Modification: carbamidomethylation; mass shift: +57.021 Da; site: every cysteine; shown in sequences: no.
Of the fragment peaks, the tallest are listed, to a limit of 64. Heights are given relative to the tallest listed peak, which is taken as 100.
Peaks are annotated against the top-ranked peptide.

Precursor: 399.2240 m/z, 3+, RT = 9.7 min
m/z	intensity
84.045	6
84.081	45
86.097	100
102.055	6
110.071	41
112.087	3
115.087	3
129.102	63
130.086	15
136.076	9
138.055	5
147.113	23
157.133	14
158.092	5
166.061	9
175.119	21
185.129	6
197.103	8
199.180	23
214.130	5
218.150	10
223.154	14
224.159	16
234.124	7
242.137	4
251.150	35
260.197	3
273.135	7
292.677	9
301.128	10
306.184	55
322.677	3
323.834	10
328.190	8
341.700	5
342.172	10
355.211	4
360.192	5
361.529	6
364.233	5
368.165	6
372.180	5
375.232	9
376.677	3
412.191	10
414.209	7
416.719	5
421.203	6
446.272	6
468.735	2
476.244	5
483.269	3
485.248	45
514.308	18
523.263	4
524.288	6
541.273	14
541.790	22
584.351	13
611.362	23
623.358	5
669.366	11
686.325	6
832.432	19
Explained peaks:
147.11 y1 +K
218.15 y2 +A
355.21 y3 +H
541.27 y5 +GE
669.37 y6 +K
832.43 y7 +Y
416.72 y7 2+
485.25 y8 2+ +H
323.83 y8 3+
541.79 y9 2+ +L
361.53 y9 3+
364.23 b3 +ILH
129.10 y1-H2O
130.09 y1-NH3
523.26 y5-H2O
476.24 y8-H2O 2+
199.18 a2
223.15 internal-LH-CO
251.15 internal-LH
273.14 internal-HY-CO
301.13 internal-HY
84.05 imm(E-H2O)
84.08 imm(K-NH3)
86.10 imm(L/I)
102.06 imm(E)
110.07 imm(H)
136.08 imm(Y)
Candidate: ILHYKGEHAK - 99%
Molecular formula: C55H86N16O14 | Intensity explained: 63% | Species: Nasonia vitripennis

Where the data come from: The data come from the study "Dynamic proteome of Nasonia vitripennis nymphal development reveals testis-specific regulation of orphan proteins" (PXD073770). Sampled organism(s): Nasonia vitripennis. The digesting enzyme was trypsin. For these measurements the instrument was Q Exactive HF.